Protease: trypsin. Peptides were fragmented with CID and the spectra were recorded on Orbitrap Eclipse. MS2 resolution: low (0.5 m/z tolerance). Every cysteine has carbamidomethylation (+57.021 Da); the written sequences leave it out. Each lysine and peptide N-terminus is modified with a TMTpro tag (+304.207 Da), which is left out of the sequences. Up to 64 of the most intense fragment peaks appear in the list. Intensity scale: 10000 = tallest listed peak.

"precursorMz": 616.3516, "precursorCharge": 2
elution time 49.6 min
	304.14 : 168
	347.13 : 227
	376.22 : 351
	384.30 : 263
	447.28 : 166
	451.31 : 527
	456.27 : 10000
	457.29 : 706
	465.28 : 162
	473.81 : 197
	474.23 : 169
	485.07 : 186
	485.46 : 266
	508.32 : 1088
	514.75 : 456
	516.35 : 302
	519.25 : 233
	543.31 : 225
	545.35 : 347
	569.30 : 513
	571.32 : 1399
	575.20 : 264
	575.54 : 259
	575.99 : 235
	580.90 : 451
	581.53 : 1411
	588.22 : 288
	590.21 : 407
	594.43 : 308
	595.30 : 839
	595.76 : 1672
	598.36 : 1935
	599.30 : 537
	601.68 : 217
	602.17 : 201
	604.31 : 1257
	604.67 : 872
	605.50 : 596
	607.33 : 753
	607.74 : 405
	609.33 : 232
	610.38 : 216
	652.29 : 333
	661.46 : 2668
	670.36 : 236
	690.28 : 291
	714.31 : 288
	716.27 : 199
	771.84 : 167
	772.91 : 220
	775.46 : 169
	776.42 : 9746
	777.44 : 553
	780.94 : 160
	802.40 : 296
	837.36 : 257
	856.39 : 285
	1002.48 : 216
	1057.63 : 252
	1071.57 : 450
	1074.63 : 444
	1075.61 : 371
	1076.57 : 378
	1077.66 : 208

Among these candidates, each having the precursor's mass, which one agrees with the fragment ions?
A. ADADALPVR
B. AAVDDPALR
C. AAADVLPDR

AAVDDPALR, candidate B. b and y ions with a match: 4 for A, 8 for B and 6 for C.

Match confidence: confident, 98%
What each peak is:
  376.22 b1
  447.28 b2
  456.27 y4
  457.29 y4 isotope
  571.32 y5
  661.46 b4
  776.42 b5
  777.44 b5 isotope
  1057.63 b8